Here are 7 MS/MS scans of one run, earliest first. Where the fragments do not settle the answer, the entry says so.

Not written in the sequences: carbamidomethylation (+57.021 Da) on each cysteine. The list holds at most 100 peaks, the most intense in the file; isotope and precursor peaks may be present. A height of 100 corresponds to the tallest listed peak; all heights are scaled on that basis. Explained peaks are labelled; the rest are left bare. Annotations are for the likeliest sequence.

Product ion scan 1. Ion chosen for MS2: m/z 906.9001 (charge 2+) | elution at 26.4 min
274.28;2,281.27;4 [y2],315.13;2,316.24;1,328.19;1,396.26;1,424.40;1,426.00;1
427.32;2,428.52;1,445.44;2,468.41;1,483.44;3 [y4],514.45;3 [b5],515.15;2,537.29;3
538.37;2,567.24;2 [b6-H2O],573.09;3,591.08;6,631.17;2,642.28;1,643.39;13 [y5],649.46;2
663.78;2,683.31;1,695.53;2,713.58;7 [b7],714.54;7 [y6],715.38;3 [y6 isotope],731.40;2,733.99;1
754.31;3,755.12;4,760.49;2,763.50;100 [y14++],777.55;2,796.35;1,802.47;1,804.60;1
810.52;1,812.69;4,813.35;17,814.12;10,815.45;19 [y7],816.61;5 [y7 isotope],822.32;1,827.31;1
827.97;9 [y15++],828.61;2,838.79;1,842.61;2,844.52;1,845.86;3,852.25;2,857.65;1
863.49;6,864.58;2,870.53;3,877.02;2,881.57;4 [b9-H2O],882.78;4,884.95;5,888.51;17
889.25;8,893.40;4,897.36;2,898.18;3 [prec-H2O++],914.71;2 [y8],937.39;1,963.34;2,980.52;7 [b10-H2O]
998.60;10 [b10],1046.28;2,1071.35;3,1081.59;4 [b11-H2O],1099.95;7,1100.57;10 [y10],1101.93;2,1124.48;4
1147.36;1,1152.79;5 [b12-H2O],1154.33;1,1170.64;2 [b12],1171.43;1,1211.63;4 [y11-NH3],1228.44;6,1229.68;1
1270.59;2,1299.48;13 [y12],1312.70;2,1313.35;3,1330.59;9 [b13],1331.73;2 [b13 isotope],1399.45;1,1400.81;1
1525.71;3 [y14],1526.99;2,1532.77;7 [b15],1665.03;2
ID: ASEPEAQGEVTACSDQK[+6.0201]
Posterior probability: 99%
PTMs: a heavy SILAC label on K17
Mass error: -4.6 ppm
Cleavages seen: 10 of 16
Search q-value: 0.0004
Protein's organism: Mus musculus

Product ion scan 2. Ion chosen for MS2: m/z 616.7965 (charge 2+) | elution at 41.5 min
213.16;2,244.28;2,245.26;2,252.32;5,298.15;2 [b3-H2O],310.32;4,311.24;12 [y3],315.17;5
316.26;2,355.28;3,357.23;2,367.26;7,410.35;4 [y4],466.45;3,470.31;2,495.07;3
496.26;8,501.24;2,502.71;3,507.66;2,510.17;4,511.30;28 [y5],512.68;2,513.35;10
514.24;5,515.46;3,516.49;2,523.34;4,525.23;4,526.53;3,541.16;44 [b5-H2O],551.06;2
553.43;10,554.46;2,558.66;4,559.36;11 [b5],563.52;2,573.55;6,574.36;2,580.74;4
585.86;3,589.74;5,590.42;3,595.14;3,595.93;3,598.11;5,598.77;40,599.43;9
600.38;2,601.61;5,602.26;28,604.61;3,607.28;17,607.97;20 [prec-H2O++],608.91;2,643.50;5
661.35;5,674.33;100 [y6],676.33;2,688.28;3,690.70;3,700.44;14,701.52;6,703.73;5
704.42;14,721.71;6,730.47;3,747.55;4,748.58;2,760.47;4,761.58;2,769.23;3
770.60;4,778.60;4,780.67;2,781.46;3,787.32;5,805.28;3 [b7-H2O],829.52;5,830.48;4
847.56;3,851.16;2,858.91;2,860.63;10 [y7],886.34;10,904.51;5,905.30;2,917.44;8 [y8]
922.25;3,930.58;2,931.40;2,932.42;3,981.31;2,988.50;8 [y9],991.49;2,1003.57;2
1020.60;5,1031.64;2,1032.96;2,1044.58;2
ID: EDAGWYTVSAK[+6.0201]
Posterior probability: 99%
PTMs: a heavy SILAC label on K11
Mass error: -2.6 ppm
Cleavages seen: 7 of 10
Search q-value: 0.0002
Protein's organism: Mus musculus

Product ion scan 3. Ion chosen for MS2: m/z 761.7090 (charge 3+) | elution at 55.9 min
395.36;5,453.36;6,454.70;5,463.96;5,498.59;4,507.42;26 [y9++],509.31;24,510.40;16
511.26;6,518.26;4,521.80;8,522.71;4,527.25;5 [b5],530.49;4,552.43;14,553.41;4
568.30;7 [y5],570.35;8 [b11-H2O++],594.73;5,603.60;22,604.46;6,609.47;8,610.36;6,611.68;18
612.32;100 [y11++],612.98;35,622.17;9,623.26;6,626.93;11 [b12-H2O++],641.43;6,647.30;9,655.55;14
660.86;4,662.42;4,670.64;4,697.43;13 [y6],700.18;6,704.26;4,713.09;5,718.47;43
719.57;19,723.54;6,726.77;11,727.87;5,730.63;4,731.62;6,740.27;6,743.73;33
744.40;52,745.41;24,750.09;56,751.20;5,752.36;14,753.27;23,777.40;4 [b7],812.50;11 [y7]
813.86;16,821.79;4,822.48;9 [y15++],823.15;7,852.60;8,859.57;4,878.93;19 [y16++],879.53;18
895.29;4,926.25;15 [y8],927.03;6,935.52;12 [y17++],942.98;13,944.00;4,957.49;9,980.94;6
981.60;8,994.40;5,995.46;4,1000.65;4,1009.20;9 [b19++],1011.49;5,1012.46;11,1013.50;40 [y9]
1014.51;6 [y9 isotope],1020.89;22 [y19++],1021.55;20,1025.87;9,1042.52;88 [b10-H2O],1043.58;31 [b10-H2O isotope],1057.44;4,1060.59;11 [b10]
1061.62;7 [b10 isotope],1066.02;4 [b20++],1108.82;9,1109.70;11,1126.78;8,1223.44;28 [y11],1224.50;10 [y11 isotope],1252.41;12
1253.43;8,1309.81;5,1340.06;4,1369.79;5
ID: EIGNLLHPSVPISNDEDADNK[+6.0201]
Posterior probability: 99%
PTMs: a heavy SILAC label on K21
Mass error: -3.1 ppm
Cleavages seen: 13 of 20
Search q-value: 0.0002
Protein's organism: Mus musculus

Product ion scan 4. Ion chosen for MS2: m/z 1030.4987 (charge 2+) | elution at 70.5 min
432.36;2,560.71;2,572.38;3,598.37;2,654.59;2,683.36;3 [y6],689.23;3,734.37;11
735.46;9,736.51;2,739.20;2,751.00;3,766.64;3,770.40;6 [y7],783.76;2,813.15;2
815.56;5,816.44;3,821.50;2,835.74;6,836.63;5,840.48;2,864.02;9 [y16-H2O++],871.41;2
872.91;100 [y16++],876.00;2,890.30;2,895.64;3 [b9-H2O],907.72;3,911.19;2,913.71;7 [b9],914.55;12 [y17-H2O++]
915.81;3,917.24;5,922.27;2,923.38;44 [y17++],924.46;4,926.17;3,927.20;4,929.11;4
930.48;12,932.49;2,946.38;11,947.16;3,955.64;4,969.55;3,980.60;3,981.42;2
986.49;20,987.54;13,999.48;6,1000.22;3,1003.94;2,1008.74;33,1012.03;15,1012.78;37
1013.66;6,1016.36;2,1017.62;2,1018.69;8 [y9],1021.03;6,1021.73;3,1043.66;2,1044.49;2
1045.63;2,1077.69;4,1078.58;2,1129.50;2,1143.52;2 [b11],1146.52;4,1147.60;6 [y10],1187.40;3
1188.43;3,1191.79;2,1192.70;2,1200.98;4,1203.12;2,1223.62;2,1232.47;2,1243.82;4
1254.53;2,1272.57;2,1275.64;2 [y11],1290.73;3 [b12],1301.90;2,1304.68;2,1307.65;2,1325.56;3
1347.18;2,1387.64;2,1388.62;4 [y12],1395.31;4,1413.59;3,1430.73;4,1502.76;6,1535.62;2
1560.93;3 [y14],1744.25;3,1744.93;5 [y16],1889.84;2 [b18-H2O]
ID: TLTPSGDLQETFSGMDQVK[+6.0201]
Posterior probability: 99%
PTMs: a heavy SILAC label on K19
Mass error: -2.3 ppm
Cleavages seen: 10 of 18
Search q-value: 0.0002
Protein's organism: Mus musculus

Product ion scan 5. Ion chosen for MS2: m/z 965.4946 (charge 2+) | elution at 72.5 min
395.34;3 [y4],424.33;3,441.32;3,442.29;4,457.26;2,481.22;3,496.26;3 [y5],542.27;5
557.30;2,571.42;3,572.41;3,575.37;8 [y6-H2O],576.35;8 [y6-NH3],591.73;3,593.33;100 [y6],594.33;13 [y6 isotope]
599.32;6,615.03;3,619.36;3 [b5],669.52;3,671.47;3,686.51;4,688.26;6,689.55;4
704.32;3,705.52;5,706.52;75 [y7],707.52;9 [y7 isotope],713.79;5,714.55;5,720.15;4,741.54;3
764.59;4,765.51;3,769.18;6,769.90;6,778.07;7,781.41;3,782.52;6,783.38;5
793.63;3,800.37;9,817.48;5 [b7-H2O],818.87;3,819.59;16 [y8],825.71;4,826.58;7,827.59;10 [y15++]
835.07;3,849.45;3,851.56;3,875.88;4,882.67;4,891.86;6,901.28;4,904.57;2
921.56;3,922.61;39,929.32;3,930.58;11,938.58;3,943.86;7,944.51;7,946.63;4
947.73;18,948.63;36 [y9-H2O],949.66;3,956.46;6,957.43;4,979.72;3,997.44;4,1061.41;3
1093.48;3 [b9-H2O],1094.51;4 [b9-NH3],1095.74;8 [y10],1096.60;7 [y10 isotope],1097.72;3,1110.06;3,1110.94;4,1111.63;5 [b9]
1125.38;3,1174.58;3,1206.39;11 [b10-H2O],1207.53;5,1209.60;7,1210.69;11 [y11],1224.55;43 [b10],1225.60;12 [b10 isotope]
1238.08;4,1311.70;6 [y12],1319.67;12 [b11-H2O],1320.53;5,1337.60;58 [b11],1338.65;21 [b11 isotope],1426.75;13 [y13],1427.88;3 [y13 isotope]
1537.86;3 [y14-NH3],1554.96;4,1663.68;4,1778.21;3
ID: YLVQDTDEFILPTGANK[+6.0201]
Posterior probability: 99%
PTMs: a heavy SILAC label on K17
Mass error: -4.2 ppm
Cleavages seen: 10 of 16
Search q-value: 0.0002
Protein's organism: Mus musculus

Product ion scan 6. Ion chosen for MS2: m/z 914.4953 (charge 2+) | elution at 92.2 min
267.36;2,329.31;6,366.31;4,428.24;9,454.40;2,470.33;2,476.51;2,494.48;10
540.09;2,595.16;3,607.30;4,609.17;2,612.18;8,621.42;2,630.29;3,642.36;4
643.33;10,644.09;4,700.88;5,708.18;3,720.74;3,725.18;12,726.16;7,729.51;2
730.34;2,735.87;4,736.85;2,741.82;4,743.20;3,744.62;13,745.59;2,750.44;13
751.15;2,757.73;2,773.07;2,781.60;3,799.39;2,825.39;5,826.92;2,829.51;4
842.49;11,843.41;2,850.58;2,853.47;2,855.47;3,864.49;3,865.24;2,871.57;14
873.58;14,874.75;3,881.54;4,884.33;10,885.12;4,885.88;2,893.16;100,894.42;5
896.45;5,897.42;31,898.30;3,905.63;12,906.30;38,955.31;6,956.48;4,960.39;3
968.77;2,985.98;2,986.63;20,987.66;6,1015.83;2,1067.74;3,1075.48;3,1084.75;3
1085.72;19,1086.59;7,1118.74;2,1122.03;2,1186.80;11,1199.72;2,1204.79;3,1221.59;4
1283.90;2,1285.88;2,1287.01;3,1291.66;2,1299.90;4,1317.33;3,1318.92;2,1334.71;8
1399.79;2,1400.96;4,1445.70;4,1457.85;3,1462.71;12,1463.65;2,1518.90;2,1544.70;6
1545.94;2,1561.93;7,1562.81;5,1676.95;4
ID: no reliable match

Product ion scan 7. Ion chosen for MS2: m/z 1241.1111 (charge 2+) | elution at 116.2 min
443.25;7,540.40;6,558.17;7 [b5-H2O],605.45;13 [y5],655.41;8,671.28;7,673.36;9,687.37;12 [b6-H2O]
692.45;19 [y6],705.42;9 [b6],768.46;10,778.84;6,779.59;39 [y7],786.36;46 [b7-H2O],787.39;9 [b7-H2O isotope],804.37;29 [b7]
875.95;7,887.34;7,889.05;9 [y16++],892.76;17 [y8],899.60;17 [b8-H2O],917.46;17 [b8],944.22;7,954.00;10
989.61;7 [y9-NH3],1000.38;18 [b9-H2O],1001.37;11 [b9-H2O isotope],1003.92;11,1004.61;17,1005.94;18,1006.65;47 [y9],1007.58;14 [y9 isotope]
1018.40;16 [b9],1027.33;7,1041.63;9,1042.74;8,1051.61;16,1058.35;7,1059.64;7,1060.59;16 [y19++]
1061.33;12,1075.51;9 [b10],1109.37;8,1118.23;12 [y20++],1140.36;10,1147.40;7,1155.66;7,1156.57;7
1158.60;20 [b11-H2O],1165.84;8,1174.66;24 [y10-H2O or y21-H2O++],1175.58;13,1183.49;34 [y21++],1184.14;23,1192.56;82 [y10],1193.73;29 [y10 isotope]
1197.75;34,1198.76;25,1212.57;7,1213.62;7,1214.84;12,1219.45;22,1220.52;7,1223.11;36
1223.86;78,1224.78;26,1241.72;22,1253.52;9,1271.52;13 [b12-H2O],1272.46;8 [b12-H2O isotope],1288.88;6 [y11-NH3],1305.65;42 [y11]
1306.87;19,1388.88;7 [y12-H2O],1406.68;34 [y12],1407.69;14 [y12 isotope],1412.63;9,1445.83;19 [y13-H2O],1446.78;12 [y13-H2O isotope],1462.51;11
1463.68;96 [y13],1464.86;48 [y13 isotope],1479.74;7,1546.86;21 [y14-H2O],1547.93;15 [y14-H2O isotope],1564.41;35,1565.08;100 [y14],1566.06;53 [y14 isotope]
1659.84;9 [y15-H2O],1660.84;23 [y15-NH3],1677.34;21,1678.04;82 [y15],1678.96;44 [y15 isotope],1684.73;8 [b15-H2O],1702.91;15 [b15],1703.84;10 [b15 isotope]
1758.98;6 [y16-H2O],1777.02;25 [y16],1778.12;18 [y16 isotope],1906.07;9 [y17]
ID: DMDLTEVITGTLWNLSSHDSIK[+6.0201]
Posterior probability: 99%
PTMs: a heavy SILAC label on K22
Mass error: -5.0 ppm
Cleavages seen: 16 of 21
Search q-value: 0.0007

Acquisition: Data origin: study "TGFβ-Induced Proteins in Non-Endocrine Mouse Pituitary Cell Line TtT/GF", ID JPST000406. Biological source: Mus musculus. TtT/GF cells SILAC-labelled (light Arg/Lys vs 13C6 Arg/Lys); vehicle (light) mixed with TGFβ or SB431542 (heavy) samples; proteins fractionated into about 24 fractions; LC-MS/MS on LTQ Orbitrap. Sample conditions: strain: TtT/GF; material: cultured cells; silac mix: vehicle (light) and TGFβ (heavy); fraction: fraction 2. Protease: trypsin. Data were collected on LTQ Orbitrap. The fragment scans are low resolution (about ±0.5 m/z).